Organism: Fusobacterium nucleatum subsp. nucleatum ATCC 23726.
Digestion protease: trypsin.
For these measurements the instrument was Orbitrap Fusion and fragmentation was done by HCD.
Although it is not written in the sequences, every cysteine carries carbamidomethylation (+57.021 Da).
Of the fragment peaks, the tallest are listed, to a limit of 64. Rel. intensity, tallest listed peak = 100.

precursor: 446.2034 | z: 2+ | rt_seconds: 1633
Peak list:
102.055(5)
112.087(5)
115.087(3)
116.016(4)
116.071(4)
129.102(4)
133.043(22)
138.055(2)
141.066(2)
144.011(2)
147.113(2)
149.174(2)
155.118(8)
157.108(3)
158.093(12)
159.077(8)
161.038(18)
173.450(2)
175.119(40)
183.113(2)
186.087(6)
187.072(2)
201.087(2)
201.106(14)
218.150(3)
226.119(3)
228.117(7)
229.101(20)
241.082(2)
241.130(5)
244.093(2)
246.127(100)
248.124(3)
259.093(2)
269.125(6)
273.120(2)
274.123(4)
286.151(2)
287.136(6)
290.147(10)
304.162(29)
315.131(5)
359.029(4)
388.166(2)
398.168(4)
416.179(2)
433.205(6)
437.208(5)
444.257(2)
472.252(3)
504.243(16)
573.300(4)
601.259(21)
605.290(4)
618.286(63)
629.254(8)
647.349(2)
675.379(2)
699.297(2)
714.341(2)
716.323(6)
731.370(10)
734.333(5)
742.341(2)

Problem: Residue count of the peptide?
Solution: 7 residues.

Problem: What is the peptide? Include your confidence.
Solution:
#1 CINAEER	0.99

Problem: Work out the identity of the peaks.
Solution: y1 (175.119); y2 (304.162); y3 (433.205); y4 (504.243); y5 (618.286); y6 (731.370); b2 (274.123); b3 (388.166); y1-H2O (157.108); y1-NH3 (158.093); y2-H2O (286.151); y2-NH3 (287.136); y3-NH3 (416.179); y5-NH3 (601.259); y6-NH3 (714.341); a1 (133.043); a2 (246.127); NA internal (186.087); AE internal (201.087); EE-H2O internal (241.082); EE internal (259.093); NAE internal (315.131); immonium E (102.055); immonium R-NH3 (112.087)

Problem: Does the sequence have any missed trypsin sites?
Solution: No missed sites.

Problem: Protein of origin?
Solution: GMP synthase [glutamine-hydrolyzing] (guaA, Q8RDR4), residues 275 to 281.

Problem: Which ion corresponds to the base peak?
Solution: Peak at m/z 246.127, assigned a2: the first 2 residues (CI), charge 1+, minus CO.

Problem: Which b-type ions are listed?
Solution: b2 and b3.